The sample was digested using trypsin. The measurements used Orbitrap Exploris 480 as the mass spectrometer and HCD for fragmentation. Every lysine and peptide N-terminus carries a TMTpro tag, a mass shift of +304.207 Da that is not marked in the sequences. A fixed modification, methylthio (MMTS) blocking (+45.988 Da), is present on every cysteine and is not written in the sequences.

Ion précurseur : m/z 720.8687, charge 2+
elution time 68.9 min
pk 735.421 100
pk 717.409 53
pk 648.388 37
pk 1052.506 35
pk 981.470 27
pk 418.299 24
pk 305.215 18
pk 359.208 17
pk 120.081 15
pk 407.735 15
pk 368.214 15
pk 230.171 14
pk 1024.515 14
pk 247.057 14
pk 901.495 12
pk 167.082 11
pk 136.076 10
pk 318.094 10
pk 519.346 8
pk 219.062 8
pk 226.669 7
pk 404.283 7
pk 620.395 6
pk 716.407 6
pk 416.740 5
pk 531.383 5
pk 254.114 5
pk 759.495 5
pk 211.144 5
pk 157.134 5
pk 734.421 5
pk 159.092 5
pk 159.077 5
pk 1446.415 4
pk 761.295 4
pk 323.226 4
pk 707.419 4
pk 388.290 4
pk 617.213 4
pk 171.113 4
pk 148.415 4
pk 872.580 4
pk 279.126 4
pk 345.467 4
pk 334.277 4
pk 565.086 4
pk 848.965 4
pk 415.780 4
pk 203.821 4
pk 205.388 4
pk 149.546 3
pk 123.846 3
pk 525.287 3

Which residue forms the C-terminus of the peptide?
Serine, written S.

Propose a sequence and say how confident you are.
#1 LTESPCALVAS, almost certain, 99%

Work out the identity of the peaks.
y2-H2O 159.077
internal-VA 171.113
internal-PC-CO 219.062
internal-PC 247.057
whole tag 305.215
internal-PCA 318.094
b1 418.299
b2 519.346
a3 620.395
b3 648.388
b4-H2O 717.409
b4 735.421
b6 981.470
a7 1024.515
b7 1052.506